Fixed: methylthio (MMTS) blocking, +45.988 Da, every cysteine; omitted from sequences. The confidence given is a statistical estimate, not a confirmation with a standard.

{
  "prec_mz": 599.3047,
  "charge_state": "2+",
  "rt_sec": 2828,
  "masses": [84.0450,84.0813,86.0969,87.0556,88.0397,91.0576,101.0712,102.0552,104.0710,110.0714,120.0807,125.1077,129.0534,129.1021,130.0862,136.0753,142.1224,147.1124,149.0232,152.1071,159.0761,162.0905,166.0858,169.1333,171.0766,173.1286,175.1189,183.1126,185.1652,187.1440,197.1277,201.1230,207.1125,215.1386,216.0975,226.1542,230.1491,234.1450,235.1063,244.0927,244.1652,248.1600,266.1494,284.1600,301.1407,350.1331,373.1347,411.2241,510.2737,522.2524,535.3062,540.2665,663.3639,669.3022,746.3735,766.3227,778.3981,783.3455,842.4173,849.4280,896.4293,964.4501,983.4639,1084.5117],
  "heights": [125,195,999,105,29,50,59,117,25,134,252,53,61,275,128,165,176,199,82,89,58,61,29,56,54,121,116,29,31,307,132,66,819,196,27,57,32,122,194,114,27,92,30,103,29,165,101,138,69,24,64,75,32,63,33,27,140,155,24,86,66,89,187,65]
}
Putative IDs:
  LTSLNEEYTK (firm, 99%)
Formula: C52H84N12O20
Calculated monoisotopic mass: 1196.5925 Da
Explained intensity: 57%
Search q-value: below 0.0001
From protein: DNA mismatch repair protein Msh2 (MSH2, P43246)
Taxon: Homo sapiens
Precursor neutral mass: 1196.595 Da
Fragment annotation: 147.1124: y1, 248.1600: y2, 411.2241: y3, 540.2665: y4, 669.3022: y5, 783.3455: y6, 896.4293: y7, 983.4639: y8, 1084.5117: y9, 215.1386: b2, 129.1021: y1-H2O, 130.0862: y1-NH3, 230.1491: y2-H2O, 522.2524: y4-H2O, 766.3227: y6-NH3, 197.1277: b2-H2O, 284.1600: b3-H2O, 187.1440: a2, 173.1286: internal SL-CO, 183.1126: internal SL-H2O, 201.1230: internal SL, 216.0975: internal NE-CO, 244.0927: internal NE, 373.1347: internal NEE, 84.0450: imm E-H2O, 84.0813: imm K-NH3, 86.0969: imm L/I, 87.0556: imm N, 102.0552: imm E, 136.0753: imm Y

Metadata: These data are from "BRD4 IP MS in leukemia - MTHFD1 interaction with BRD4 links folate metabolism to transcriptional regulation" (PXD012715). organism=Homo sapiens. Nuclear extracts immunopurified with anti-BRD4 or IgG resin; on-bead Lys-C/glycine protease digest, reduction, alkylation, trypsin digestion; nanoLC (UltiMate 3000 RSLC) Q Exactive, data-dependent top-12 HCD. Proteolytic enzyme: trypsin. The mass spectrometer used was Q Exactive, with HCD as the fragmentation method.